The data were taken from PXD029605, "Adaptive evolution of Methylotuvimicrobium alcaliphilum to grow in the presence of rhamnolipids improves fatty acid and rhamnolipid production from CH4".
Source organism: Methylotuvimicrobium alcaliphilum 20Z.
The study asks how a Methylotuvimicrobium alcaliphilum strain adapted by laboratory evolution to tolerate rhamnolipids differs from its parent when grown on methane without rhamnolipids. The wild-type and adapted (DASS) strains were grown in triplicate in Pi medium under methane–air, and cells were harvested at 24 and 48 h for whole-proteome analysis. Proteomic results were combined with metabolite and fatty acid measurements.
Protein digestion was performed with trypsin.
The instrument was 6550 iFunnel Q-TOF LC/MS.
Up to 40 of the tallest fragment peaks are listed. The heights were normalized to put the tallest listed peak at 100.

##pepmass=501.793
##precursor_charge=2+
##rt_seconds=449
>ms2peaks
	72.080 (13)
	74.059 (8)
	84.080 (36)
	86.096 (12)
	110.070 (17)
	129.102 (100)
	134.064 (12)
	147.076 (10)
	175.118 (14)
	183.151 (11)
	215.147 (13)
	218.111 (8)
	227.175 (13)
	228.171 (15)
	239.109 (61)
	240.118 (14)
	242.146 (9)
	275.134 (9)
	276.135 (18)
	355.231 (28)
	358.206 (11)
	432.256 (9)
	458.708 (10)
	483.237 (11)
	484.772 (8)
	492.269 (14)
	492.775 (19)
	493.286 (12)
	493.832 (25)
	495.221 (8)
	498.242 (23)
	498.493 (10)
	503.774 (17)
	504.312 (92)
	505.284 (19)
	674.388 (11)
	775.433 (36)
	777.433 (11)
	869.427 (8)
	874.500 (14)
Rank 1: KVTELVSAR - good, 90%
Mods: none | Molecular formula: C43H79N13O14 | Calculated monoisotopic mass: 1001.5869 Da | Matched intensity: 23% | Bond coverage: 5 of 8 | Protein match: Chaperone protein DnaK (dnaK, G4T2C5) | Location: 528-536 | Species: Methylotuvimicrobium alcaliphilum | Neutral mass: 1001.571 Da | Stretches of unproven order: E4-L5, V6-A8
Identified fragments: y7 = 775.43; K-17 immonium = 84.08; b2 = 228.17; y8 = 874.50; y1 = 175.12; V immonium = 72.08; prec-17^2+ = 493.29; L/I immonium = 86.10; y6 = 674.39; y4 = 432.26; T immonium = 74.06